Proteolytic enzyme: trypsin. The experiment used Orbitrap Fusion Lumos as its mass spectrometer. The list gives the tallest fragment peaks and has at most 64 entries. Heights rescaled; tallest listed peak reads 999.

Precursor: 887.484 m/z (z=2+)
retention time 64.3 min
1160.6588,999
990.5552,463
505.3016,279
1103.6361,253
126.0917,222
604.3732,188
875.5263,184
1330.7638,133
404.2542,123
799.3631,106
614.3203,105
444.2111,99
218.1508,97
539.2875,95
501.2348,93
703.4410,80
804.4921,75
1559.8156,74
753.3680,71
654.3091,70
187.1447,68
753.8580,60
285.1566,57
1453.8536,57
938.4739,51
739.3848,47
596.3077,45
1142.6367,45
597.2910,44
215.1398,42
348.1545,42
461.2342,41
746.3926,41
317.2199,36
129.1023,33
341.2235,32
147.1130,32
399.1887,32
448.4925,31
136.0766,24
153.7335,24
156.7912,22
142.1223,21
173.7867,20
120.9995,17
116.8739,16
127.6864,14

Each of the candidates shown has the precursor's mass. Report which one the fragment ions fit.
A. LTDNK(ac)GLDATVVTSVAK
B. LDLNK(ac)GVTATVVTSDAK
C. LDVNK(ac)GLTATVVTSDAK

LTDNK(ac)GLDATVVTSVAK (A).

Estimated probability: 0.90
What each peak is: 126.0917 -> immonium K(ac)-NH3, 129.1023 -> y1-H2O, 147.1130 -> y1, 187.1447 -> a2, 215.1398 -> b2, 218.1508 -> y2, 285.1566 -> internal NK(ac), 317.2199 -> y3, 404.2542 -> y4, 444.2111 -> b4, 501.2348 -> internal TDNK(ac), 505.3016 -> y5, 596.3077 -> b5-H2O, 597.2910 -> b5-NH3, 604.3732 -> y6, 614.3203 -> b5, 654.3091 -> b6-NH3, 703.4410 -> y7, 804.4921 -> y8, 875.5263 -> y9, 990.5552 -> y10, 1103.6361 -> y11, 1142.6367 -> y12-H2O, 1160.6588 -> y12, 1330.7638 -> y13